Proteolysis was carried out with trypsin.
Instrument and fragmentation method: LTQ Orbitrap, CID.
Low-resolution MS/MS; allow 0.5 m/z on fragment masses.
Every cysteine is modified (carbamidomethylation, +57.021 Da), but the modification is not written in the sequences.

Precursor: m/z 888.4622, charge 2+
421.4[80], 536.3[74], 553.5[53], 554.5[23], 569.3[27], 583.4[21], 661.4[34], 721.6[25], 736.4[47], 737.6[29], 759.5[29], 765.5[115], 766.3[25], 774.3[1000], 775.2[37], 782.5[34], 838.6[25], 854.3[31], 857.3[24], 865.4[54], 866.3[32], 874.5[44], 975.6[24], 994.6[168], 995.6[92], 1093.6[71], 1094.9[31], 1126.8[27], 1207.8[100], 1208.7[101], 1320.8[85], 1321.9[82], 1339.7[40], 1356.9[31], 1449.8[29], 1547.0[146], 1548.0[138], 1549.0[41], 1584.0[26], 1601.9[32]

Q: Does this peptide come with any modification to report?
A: No, none.

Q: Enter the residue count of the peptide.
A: 15 amino acid residues.

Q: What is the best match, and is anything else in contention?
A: TKPELNVEETVDFVR (confident)

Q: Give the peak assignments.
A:
y13++	774.3
y8	994.6
y13	1547.0
y13 isotope	1548.0
b7-NH3	765.5
y10	1207.8
y8 isotope	995.6
y11	1320.8
y11 isotope	1321.9
y3	421.4
y4	536.3
y9	1093.6
y7	865.4
y6	736.4
b7	782.5
b14	1601.9
y7 isotope	866.3
y12	1449.8
b5	569.3
b14-H2O	1584.0
b7-NH3 isotope	766.3

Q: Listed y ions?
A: y3, y4, y6, y7, y8, y9, y10, y11, y12 and y13.